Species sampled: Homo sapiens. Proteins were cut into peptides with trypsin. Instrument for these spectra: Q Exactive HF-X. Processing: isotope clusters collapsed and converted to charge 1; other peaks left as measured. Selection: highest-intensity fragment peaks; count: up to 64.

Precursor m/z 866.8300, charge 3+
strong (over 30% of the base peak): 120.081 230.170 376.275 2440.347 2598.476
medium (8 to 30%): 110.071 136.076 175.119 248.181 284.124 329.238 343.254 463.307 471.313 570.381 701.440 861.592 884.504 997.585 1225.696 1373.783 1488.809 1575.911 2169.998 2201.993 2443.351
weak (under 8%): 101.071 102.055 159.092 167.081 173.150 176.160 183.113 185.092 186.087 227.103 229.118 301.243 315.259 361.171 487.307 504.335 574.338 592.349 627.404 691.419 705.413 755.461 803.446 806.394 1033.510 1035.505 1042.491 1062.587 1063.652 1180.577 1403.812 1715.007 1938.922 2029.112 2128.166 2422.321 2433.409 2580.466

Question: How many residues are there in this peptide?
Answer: It contains 16 residues.

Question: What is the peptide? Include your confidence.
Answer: (tmt)-LQVGQELIDYFSDK(tmt)QK(tmt)
Confidence in the match: 99%
Close rivals: none

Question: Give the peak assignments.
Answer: 101.07 immonium Q, 102.06 immonium E, 120.08 immonium F, 136.08 immonium Y, 230.17 intact tag, 315.26 a1, 343.25 b1, 376.28 y1, 471.31 b2, 487.31 y2-NH3, 504.34 y2, 570.38 b3, 627.40 b4, 755.46 b5, 861.59 y3, 884.50 b6, 997.59 b7, 1063.65 y5, 1225.70 b9, 1373.78 y7, 1488.81 y8, 2029.11 y13, 2128.17 y14, 2598.48 prec

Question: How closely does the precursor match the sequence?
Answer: The calculated value is m/z 866.8297, and the resulting error is +0.3 ppm.

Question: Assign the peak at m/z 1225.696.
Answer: The identity of the m/z 1225.696 peak is b9: the first 9 residues (LQVGQELID), charge 1+.